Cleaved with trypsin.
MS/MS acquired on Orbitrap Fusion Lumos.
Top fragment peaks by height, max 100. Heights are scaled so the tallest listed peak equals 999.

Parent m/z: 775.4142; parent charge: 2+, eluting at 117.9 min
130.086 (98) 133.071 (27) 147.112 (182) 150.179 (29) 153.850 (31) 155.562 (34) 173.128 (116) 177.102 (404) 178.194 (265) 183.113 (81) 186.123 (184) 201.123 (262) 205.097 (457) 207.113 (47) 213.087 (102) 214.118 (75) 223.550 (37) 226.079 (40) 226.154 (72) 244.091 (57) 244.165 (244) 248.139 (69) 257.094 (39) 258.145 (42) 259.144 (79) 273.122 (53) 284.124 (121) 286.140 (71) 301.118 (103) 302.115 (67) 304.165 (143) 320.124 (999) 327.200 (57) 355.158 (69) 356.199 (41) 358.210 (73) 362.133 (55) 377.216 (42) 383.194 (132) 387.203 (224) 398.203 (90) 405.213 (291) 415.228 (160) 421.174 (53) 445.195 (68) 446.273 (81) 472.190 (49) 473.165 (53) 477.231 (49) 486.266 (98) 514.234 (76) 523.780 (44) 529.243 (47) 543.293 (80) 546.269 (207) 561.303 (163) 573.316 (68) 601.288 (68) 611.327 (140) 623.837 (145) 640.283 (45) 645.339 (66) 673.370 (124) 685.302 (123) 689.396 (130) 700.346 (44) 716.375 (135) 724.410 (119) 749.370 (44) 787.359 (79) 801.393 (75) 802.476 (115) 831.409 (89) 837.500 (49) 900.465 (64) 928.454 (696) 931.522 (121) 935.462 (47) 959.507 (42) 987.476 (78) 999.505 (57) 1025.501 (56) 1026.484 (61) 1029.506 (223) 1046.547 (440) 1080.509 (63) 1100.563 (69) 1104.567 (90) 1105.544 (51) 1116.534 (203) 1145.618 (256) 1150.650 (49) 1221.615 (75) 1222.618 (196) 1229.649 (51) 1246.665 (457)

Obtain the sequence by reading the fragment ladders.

The precursor ion at m/z 775.4142 carries charge 2+, so its neutral mass is 1548.814 Da.

y ladder, read from the C-terminal end, beginning with water plus a proton (19.018):
y1 147.112: +128.094 = K
y3 446.273: +299.161 = perhaps L/I + W (order unknown)
y4 561.303: +115.030 = D
y5 689.396: +128.093 = K
y6 802.476: +113.080 = L/I
y7 931.522: +129.046 = E
y8 1046.547: +115.025 = D
y9 1145.618: +99.071 = V
y10 1246.665: +101.047 = T
Final y -> MH+: 303.16 = perhaps F + R, or M(+15.99) + R (order unknown)

The b ions, taken from the N-terminus, build up from a proton (1.007):
b2 205.097: +204.090 = perhaps F + G (order unknown)
b3 304.165: +99.068 = V
b4 405.213: +101.048 = T
b? 1104.567: +699.354 = residues not identified by this step
Last b -> MH+ - H2O (whole peptide): 427.24 = residues not identified by this step

Reading, N- to C-terminus: [204.090]VTVDELKD[299.161]K (unresolved stretches are given as masses). Each L may be isoleucine.

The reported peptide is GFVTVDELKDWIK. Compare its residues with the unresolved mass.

Gap 204.090 -> GF (204.090)
Gap 299.161 -> WI (299.163)
Its calculated mass is 1548.819 Da, and the precursor gives 1548.814.

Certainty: high, 99%
Fragment ions: 130.086: y1-NH3 | 147.112: y1 | 177.102: a2 | 205.097: b2 | 304.165: b3 | 377.216: a4 | 387.203: b4-H2O | 405.213: b4 | 445.195: internal-TVDE | 446.273: y3 | 486.266: b5-H2O | 523.780: y8++ | 543.293: y4-H2O | 561.303: y4 | 573.316: y9++ | 623.837: y10++ | 673.370: y11++ | 689.396: y5 | 802.476: y6 | 931.522: y7 | 1046.547: y8 | 1104.567: b10 | 1145.618: y9 | 1229.649: y10-NH3 | 1246.665: y10